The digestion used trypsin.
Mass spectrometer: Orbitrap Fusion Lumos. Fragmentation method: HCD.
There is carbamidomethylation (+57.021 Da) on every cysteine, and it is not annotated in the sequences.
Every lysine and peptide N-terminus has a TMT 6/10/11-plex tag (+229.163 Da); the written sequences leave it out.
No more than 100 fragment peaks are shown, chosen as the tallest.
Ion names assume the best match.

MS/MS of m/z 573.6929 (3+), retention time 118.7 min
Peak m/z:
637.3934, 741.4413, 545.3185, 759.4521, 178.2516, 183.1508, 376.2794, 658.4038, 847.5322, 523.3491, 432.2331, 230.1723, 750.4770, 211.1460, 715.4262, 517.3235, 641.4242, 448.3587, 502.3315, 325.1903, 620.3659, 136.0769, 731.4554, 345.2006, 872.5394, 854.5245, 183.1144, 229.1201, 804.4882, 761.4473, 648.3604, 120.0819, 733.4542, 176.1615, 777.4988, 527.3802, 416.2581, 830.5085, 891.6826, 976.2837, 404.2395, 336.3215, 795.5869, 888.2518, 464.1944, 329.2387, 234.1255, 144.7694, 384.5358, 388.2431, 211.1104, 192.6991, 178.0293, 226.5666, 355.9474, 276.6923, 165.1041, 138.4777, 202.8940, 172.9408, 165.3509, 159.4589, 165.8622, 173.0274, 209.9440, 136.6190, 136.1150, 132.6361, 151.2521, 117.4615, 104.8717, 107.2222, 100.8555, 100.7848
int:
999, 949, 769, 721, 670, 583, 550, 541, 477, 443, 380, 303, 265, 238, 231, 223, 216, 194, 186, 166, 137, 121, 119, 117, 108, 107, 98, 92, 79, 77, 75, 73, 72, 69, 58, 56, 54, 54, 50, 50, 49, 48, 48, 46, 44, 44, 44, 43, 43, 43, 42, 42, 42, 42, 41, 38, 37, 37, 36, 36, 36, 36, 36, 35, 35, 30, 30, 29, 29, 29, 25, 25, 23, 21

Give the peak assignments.
y1: 376.28
y2: 523.35
y3: 637.39
y4: 750.48
y5: 847.53
b1: 345.20
b2: 432.23
b3: 545.32
b4: 658.40
b5: 759.45
b6: 872.54
y3-NH3: 620.37
y4-NH3: 733.45
y5-NH3: 830.51
b5-H2O: 741.44
b6-H2O: 854.52
a2: 404.24
a3: 517.32
a5: 731.46
internal-IP-CO: 183.15
internal-IP: 211.15
internal-PLN: 325.19
imm F: 120.08
cleaved tag: 230.17

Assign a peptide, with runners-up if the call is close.
1) DSILTIPLNFK - secure, 99%

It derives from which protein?
Diguanylate cyclase and metal dependent phosphohydrolase (Dhaf_4565, B8FWR8), residues 316 to 326.

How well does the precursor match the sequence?
The computed m/z is 573.6867; the error is therefore +10.7 ppm.